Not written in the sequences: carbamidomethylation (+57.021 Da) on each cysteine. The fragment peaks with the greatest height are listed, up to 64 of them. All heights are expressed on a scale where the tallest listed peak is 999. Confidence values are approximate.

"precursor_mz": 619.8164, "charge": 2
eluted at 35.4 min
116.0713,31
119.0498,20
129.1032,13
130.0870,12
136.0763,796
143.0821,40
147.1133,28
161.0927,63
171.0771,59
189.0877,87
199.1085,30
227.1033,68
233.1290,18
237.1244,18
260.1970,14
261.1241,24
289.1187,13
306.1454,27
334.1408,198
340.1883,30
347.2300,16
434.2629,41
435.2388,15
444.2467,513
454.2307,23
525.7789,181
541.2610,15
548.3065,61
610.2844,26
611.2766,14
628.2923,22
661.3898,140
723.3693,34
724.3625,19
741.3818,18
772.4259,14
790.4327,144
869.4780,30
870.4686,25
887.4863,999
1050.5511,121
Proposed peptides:
1) STYPELNSSIK [0.99]
Mods: none
Formula: C54H87N13O20
Mass error: -0.6 ppm
Explained intensity: 93%
Bond coverage: 9 of 10
Protein's organism: Homo sapiens
Neutral mass: 1237.618 Da
Fragment annotation:
y1-H2O: 129.10
y1-NH3: 130.09
immonium Y: 136.08
y1: 147.11
a2: 161.09
b2-H2O: 171.08
b2: 189.09
internal PE-CO: 199.11
internal PE: 227.10
internal YP-CO: 233.13
y2: 260.20
internal YP: 261.12
b3-H2O: 334.14
internal PEL: 340.19
y3: 347.23
y4: 434.26
y8-H2O(2+): 435.24
y8(2+): 444.25
internal PELN: 454.23
y9(2+): 525.78
internal PELNS: 541.26
y5: 548.31
internal PELNSS: 628.29
y6: 661.39
y7-H2O: 772.43
y7: 790.43
y8-H2O: 869.48
y8: 887.49
y9: 1050.55

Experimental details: The sample comes from Homo sapiens. Peptide fragmentation: HCD.